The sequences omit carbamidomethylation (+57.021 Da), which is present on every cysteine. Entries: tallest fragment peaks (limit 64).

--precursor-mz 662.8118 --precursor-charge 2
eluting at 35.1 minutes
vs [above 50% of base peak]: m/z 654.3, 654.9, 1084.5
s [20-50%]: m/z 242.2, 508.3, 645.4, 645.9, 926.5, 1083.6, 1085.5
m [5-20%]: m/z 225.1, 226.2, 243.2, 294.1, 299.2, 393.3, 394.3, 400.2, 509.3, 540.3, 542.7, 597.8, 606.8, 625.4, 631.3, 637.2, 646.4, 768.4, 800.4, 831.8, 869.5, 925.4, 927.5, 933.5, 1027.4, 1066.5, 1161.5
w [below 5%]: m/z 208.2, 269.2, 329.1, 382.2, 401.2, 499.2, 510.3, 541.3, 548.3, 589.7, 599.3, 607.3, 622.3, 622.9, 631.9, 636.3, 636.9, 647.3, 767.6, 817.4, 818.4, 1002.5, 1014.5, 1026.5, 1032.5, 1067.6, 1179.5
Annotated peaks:
- p-H2O²⁺, 654.3
- b2, 242.2
- y10, 1083.6
- y4, 508.3
- y3, 393.3
- y10-NH3, 1066.5
- b8-NH3, 800.4
- y8, 925.4
- y2, 294.1
- b2-NH3, 225.1
- b4, 400.2
- b3, 299.2
- b6-H2O, 540.3
- b11-NH3, 1161.5
- b8, 817.4
- y9, 1026.5
- b10-NH3, 1014.5
- y5, 607.3
- b4-H2O, 382.2
- y10-NH3 M+1, 1067.6
Ranked matches:
1. LQGTGTCVDVM[+15.9949]K [0.99]
Modifications: oxidation on M11
Formula: C53H93N15O20S2
Monoisotopic mass: 1323.6163 Da
Mass error: -5.5 ppm
Matched intensity: 32%
Bond coverage: 7 of 11
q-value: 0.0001
Neutral mass: 1323.609 Da

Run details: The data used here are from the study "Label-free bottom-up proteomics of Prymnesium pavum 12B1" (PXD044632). Source organism: Prymnesium parvum. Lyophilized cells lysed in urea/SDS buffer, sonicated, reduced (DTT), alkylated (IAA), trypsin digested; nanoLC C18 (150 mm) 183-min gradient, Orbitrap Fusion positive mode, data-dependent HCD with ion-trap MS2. Recorded for this sample: strain: 12B1; material: lyophilized cell pellet; extract: tryptic peptides (urea/SDS lysate). Proteolysis: trypsin. Setup: Orbitrap Fusion, CID. The fragment scans are low resolution (about ±0.5 m/z).